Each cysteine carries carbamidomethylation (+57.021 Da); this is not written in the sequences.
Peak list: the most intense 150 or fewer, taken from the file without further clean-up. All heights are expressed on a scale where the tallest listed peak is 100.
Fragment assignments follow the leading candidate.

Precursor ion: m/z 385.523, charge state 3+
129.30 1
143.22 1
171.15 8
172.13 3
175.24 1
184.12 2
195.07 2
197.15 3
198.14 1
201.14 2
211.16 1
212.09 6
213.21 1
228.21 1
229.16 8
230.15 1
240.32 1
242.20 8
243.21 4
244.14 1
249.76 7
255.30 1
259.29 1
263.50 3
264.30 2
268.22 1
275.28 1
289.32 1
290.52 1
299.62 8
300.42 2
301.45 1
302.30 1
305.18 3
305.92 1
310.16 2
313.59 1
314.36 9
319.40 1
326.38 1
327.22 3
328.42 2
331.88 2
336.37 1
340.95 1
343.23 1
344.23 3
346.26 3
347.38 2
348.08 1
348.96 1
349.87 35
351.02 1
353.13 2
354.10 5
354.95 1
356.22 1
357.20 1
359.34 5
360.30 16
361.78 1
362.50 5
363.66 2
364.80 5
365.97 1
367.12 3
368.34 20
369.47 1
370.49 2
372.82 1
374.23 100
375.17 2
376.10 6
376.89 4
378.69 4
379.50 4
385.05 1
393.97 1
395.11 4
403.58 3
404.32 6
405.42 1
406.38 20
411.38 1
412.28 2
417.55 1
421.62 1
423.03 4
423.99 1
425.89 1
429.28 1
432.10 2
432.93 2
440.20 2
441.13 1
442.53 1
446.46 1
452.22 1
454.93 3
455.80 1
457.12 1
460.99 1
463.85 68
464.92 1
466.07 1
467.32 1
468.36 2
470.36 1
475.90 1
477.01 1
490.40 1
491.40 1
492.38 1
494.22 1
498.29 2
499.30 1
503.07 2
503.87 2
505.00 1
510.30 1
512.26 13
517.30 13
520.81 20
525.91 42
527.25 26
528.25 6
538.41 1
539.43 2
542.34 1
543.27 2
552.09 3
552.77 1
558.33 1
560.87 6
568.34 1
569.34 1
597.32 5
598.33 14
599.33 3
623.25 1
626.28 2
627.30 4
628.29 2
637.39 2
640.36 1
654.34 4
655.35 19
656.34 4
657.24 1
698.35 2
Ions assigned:
229.16 b2
314.36 y5^2
344.23 b3
349.87 y6^2
406.38 y7^2
463.85 y8^2
498.29 y4
499.30 y4 13C
520.81 y9^2
627.30 y5
628.29 y5 13C
Leading candidate: NNDIAESHVR
Conf.: 99%
Mods: none | Matched intensity: 25% | Backbone bonds with an ion: 6 of 9 | Order not shown by the fragments: S7-R10

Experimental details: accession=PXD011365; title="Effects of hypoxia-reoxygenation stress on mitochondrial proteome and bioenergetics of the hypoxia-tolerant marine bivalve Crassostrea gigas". The biological material was derived from Magallana gigas. Enzyme used for proteolysis: trypsin. Fragment masses are of low resolution, good to about 0.5 m/z.